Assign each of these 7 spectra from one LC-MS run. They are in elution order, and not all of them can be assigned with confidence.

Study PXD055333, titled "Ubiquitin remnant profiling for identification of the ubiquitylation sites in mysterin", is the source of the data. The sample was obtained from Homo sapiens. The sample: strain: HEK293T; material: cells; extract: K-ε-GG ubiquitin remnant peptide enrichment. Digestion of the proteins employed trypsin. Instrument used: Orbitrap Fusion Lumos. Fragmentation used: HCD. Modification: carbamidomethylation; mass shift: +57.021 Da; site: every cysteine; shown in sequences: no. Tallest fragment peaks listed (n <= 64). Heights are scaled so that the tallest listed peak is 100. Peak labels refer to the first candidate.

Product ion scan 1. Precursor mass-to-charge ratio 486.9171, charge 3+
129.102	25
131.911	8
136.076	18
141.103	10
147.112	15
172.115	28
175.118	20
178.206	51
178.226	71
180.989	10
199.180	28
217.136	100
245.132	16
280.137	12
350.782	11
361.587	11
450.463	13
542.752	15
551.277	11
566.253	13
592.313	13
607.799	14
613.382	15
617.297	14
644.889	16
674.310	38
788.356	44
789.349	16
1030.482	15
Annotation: y1 at 175.118, a2 at 217.136, b2 at 245.132, y9-17^2 at 542.752, y9^2 at 551.277, y10^2 at 607.799, y5 at 617.297, y6 at 674.310, y7 at 788.356, y8 at 1030.482
First choice: MIIAK[GG]NGPDTER, confident, 99%
Explained intensity: 43% | Cleavages seen: 7 of 11 | Organism: Homo sapiens | Order not shown by the fragments: M1-I2, P8-E11

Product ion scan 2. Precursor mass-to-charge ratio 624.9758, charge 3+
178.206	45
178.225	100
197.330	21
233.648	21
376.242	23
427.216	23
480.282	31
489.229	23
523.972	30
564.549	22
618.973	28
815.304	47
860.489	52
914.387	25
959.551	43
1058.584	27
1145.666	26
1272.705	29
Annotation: y7^2 at 480.282, precursor-18^3 at 618.973, b7 at 815.304, y6 at 860.489, y7 at 959.551, y9 at 1145.666
First choice: HESQMDSVVK[GG]DLKDK, possible, 45% or HESQMDSVVKDLK[GG]DK, possible, 40% or something else, unlikely, 15%
These differ only in where the modification sits.
Organism: Homo sapiens

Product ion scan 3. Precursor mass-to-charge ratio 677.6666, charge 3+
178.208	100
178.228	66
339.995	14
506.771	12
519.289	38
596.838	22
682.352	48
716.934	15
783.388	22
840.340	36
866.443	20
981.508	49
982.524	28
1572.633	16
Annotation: y5 at 519.289, y6 at 682.352, b7 at 840.340, y8 at 981.508
First choice: TPYEAYDPIGK[GG]YATATR, probable, 90%
Explained intensity: 35% | Cleavages seen: 4 of 16 | Organism: Homo sapiens | Order not shown by the fragments: T1-D7, P8-I9, G10-K11, A13-R17

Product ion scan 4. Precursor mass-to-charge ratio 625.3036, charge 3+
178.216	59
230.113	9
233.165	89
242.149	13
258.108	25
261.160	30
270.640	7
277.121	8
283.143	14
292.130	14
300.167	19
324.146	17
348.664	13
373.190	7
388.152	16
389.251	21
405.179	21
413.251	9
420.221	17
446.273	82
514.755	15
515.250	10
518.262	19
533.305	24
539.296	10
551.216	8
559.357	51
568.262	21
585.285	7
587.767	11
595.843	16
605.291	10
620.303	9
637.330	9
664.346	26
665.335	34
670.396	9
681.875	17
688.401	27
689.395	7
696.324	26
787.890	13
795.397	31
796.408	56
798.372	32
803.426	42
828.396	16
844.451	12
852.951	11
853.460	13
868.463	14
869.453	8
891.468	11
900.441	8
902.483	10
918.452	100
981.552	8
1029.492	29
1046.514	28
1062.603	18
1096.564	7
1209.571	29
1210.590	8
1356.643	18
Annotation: QE-28 internal at 230.113, a2 at 233.165, LQ internal at 242.149, QE internal at 258.108, b2 at 261.160, YQ internal at 292.130, GK[GG] internal at 300.167, y2 at 389.251, QEF internal at 405.179, LGK[GG] internal at 413.251, y3 at 446.273, y8-18^2 at 514.755, y8-17^2 at 515.250, b4 at 518.262, y4 at 559.357, y9^2 at 605.291, a5 at 637.330, b5 at 665.335, y5-18 at 670.396, y5 at 688.401, y12-18^2 at 798.372, y6 at 803.426, b6 at 828.396, y7-18 at 900.441, y7 at 918.452, y8-17 at 1029.492, y8 at 1046.514, y9 at 1209.571, y10 at 1356.643
First choice: FLQEFYQDDELGK[GG]K, confident, 99%
Explained intensity: 59% | Cleavages seen: 10 of 13 | Organism: Homo sapiens | Order not shown by the fragments: F1-L2, Q3-E4, K13-K14

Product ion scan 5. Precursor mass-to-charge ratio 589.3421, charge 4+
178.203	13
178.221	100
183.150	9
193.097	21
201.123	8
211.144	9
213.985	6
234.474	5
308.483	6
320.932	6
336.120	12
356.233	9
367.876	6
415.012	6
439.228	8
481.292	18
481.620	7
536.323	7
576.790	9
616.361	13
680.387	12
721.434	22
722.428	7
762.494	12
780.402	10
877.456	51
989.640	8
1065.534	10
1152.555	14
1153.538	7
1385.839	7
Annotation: a2 at 201.123, y8^2 at 439.228, y13^3 at 481.292, y11^2 at 616.361, y13^2 at 721.434, y7 at 780.402, y8 at 877.456
First choice: EVEVK[GG]LTPLILKPFGNSISR, possible, 60% or something else, possible, 40%

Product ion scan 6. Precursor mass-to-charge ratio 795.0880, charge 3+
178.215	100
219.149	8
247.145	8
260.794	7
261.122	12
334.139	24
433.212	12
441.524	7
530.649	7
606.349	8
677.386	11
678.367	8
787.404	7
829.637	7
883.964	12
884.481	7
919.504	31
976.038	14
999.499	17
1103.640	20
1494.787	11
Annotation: FV-28 internal at 219.149, FV internal at 247.145, b3 at 334.139, b4 at 433.212, y6 at 606.349, y7 at 677.386, y16^2 at 883.964, y8 at 919.504, y18^2 at 976.038, y10 at 1103.640, y13 at 1494.787
First choice: ADFVLAANSYDLAIK[GG]AITSSAK, probable, 90%
Explained intensity: 47% | Cleavages seen: 8 of 21 | Organism: Homo sapiens | Order not shown by the fragments: A1-F3, L5-A6, A7-S9, Y10-L12, A13-I14, I17-K22

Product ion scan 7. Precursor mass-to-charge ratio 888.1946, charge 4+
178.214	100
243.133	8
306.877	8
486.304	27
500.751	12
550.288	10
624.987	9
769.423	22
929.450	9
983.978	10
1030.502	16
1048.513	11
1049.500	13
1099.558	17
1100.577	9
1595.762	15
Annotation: LE internal at 243.133, y3 at 486.304, y6 at 769.423, y7 at 929.450, y17^2 at 983.978, y8 at 1030.502, y18^2 at 1048.513, b10 at 1099.558, y13 at 1595.762
First choice: ITDNDIQSLVLEIEGTNVSTTYITCPADPK[GG]K, probable, 85% or something else, unlikely, 15%
Explained intensity: 46% | Cleavages seen: 8 of 30 | Organism: Homo sapiens | Order not shown by the fragments: I1-V10, L11-I13, G15-V18, S19-I23, P26-D28, P29-K31